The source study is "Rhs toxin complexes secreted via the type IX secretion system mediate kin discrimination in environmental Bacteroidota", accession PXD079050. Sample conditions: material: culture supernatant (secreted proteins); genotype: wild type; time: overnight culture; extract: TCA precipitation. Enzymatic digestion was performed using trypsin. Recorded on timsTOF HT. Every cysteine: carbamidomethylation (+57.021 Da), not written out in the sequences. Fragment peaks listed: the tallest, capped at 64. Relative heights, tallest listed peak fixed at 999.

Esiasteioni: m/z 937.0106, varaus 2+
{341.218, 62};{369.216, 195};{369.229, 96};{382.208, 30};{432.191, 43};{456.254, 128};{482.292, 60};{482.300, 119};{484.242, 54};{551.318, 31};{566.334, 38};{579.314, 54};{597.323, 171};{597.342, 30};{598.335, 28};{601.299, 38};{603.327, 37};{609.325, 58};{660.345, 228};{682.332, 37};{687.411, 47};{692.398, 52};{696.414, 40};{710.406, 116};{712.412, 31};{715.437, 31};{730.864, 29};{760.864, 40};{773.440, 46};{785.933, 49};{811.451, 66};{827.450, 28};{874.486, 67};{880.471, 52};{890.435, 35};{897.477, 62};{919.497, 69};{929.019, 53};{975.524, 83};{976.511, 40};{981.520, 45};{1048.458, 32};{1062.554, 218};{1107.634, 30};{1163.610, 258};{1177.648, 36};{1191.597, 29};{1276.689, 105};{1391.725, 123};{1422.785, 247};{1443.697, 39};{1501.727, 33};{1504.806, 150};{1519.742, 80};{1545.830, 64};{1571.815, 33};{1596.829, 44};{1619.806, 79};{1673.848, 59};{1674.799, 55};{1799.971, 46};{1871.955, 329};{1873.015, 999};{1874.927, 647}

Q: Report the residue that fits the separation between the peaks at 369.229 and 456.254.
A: Measured gap 87.025 versus residue mass 87.032: a match to serine (S).

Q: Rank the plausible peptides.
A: PSAILDLTSTTLGFSPPR
Chance of being right: 0.99

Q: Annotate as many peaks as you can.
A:
- y3, 369.229
- y4, 456.254
- y5, 603.327
- y6, 660.345
- y7, 773.440
- y8, 874.486
- y9, 975.524
- y10, 1062.554
- y11, 1163.610
- y12, 1276.689
- y13, 1391.725
- b4, 369.216
- b5, 482.300
- b6, 597.323
- b7, 710.406
- b8, 811.451
- b15, 1504.806
- b6-18, 579.314
- b7-18, 692.398
- b9-18, 880.471
- b10-18, 981.520
- a4, 341.218
- prec, 1873.015

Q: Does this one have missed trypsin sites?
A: Missed cleavages: none.

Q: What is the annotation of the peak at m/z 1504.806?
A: It is b15 at m/z 1504.806: the first 15 residues (PSAILDLTSTTLGFS), charge 1+.

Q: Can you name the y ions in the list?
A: y3, y4, y5, y6, y7, y8, y9, y10, y11, y12 and y13.